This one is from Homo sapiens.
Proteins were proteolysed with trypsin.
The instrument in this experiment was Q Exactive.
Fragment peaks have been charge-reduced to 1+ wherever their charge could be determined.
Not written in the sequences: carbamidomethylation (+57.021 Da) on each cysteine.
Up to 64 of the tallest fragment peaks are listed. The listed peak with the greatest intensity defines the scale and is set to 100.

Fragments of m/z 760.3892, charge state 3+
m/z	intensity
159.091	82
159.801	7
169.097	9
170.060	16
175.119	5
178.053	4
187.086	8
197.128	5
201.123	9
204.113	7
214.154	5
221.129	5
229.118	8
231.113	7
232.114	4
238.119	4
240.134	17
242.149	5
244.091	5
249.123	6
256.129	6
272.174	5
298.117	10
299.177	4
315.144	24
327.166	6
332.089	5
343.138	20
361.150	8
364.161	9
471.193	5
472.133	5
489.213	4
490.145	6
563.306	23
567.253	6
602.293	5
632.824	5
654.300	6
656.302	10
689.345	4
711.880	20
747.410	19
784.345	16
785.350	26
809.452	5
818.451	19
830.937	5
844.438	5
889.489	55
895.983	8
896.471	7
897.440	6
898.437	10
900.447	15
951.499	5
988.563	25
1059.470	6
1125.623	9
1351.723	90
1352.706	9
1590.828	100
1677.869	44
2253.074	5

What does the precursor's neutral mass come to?
The m/z less the proton mass (1.00728), all multiplied by 3, is 2278.146 Da.

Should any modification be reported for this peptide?
Nope.

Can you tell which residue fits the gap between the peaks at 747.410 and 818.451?
Spacing 71.041 -> alanine (A), residue mass 71.037.

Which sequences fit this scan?
- SSWQLSPAAPEHVAAALYQPR, probability 99%

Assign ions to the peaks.
- Imm-W, 159.091
- internal PA, 169.097
- y1, 175.119
- internal LS, 201.123
- internal QL-CO, 214.154
- internal SPA-H2O, 238.119
- internal PAA, 240.134
- internal QL, 242.149
- internal SPA, 256.129
- y2, 272.174
- internal WQ, 315.144
- internal SPAA, 327.166
- b3-H2O, 343.138
- b3, 361.150
- internal PEH, 364.161
- b4-H2O, 471.193
- b4, 489.213
- y10++, 563.306
- b5, 602.293
- y13++, 711.880
- y6, 747.410
- y7, 818.451
- y16-NH3++, 830.937
- y8, 889.489
- y17++, 895.983
- y18-NH3++, 951.499
- y9, 988.563
- y10, 1125.623
- y12, 1351.723
- y15, 1590.828
- y16, 1677.869

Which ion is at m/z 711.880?
m/z 711.880 represents y13++, namely the last 13 residues (APEHVAAALYQPR), charge 2+.

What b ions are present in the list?
b3, b4 and b5.